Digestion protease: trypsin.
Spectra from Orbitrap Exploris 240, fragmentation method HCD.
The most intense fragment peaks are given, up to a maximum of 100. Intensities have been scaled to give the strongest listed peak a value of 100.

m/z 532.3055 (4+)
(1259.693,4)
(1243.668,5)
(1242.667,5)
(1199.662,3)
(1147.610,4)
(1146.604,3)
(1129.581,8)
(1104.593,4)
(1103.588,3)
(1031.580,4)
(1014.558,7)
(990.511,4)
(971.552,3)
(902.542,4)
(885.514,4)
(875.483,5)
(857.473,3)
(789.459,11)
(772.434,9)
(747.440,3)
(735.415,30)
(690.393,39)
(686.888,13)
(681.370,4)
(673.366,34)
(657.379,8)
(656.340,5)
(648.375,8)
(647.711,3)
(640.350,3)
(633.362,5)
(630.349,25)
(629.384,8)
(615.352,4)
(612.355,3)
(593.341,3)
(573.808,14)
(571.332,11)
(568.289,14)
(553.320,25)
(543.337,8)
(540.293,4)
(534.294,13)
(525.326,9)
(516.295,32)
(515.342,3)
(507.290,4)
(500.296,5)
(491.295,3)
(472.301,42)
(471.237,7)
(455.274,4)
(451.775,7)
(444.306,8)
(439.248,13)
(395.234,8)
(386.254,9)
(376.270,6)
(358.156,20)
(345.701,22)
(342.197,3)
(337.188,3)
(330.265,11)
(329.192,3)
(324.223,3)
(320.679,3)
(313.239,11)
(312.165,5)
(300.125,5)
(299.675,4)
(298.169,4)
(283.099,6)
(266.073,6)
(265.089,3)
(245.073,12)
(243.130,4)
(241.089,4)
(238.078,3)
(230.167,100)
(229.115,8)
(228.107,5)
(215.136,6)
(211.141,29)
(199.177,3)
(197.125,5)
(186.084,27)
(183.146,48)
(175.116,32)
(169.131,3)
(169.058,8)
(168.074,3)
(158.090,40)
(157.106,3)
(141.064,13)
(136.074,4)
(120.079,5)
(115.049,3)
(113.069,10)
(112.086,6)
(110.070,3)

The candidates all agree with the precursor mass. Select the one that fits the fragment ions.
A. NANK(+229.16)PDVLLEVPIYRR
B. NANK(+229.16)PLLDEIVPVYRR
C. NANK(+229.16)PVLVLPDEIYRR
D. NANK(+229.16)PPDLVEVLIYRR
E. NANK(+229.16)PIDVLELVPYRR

B (NANK(+229.16)PLLDEIVPVYRR).

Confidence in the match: 99%
Labelled peaks: 175.116 [y1], 593.341 [y4], 690.393 [y5], 345.701 [y5²⁺], 789.459 [y6], 395.234 [y6²⁺], 902.542 [y7], 451.775 [y7²⁺], 1031.580 [y8], 516.295 [y8²⁺], 1146.604 [y9], 573.808 [y9²⁺], 1259.693 [y10], 630.349 [y10²⁺], 686.888 [y11²⁺], 735.415 [y12²⁺], 647.711 [y14³⁺], 186.084 [b2], 300.125 [b3], 657.379 [b4], 329.192 [b4²⁺], 157.106 [y1-H2O], 673.366 [y5-NH3], 337.188 [y5-NH3²⁺], 772.434 [y6-NH3], 885.514 [y7-NH3], 1014.558 [y8-NH3], 507.290 [y8-H2O²⁺], 1129.581 [y9-NH3], 1242.667 [y10-NH3], 168.074 [b2-H2O], 169.058 [b2-NH3], 283.099 [b3-NH3], 640.350 [b4-NH3], 320.679 [b4-NH3²⁺], 158.090 [a2], 629.384 [a4], 169.131 [VP-CO internal], 183.146 [PL-CO internal], 197.125 [VP internal], 211.141 [PL internal], 215.136 [EI-CO internal], 229.115 [LD internal], 243.130 [EI internal], 245.073 [DE internal], 324.223 [PLL internal], 342.197 [LLD internal], 358.156 [LDE internal], 439.248 [PLLD internal], 444.306 [NK(+229.16)-CO internal], 471.237 [LLDE internal], 472.301 [NK(+229.16) internal], 543.337 [ANK(+229.16) internal], 568.289 [PLLDE internal], 681.370 [PLLDEI internal], 112.086 [imm(R-NH3)], 136.074 [imm(Y)], 230.167 [whole tag], 1147.610 [y9 isotope], 1243.668 [y10-NH3 isotope]